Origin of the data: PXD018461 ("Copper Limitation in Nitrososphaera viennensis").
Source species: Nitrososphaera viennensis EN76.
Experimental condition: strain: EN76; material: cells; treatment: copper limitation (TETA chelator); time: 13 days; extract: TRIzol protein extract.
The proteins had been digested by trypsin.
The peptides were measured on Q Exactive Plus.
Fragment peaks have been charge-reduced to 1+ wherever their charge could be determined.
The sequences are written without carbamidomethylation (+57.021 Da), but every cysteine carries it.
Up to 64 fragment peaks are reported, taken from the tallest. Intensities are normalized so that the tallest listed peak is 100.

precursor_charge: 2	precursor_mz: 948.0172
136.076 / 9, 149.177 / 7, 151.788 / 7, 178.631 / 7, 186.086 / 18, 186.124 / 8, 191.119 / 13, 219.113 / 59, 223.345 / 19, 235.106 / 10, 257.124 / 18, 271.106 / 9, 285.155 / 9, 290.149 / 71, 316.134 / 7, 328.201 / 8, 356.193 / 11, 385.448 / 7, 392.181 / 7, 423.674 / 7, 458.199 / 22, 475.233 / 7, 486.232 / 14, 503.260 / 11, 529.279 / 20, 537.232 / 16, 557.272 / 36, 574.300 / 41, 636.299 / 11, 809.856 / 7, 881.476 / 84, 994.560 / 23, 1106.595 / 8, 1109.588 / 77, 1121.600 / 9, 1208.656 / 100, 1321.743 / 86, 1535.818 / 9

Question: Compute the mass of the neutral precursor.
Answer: 1894.020 Da = 2 × (m/z − 1.00728).

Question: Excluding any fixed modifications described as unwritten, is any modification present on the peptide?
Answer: No, there is none to report.

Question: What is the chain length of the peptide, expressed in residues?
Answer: 17 residues.

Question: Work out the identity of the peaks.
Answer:
881.476  y7
994.560  y8 +L
1109.588  y9 +D
1208.656  y10 +V
1321.743  y11 +L
219.113  b2 +FA
290.149  b3 +A
475.233  b5 +AN
574.300  b6 +V
458.199  b5-NH3
557.272  b6-NH3
191.119  a2
186.086  internal-AN
257.124  internal-AAN
285.155  internal-ANV
356.193  internal-AANV
392.181  internal-YEV
537.232  internal-PFYE
636.299  internal-PFYEV
136.076  Imm-Y

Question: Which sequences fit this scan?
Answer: FAAANVLVDLPFYEVVK, confident

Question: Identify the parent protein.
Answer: Uncharacterized protein (NVIE_006130, A0A060HML3), residues 54 to 70.

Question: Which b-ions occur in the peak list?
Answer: b2, b3, b5 and b6.

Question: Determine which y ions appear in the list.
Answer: y7, y8, y9, y10 and y11.